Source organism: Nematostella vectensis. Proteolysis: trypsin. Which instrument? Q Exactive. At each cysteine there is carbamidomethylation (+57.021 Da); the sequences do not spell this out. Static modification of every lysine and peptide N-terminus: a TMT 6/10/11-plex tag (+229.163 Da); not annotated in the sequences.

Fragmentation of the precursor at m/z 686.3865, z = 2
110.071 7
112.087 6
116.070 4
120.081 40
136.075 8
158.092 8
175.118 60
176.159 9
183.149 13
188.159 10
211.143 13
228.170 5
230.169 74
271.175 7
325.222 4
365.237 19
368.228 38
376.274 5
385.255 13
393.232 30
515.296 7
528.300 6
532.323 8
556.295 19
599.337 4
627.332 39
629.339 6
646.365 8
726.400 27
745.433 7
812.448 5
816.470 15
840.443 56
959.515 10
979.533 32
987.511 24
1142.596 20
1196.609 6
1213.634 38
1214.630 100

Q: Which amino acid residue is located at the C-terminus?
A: Residue: arginine (R).

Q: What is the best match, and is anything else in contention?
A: {"YYAVNFPLR": "confident, 99%"}

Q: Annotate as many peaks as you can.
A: 175.12 -> y1, 385.26 -> y3, 532.32 -> y4, 646.37 -> y5, 745.43 -> y6, 816.47 -> y7, 979.53 -> y8, 393.23 -> b1, 556.30 -> b2, 627.33 -> b3, 726.40 -> b4, 840.44 -> b5, 987.51 -> b6, 158.09 -> y1-NH3, 271.18 -> y2-NH3, 368.23 -> y3-NH3, 515.30 -> y4-NH3, 629.34 -> y5-NH3, 365.24 -> a1, 528.30 -> a2, 599.34 -> a3, 812.45 -> a5, 959.52 -> a6, 183.15 -> int PL-CO, 211.14 -> int PL, 112.09 -> imm R-NH3, 120.08 -> imm F, 136.08 -> imm Y, 230.17 -> tag ion

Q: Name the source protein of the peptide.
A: histone deacetylase (NEMVEDRAFT_v1g79092, A7RFA3), residues 222 to 230.

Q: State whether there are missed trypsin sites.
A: Zero missed sites.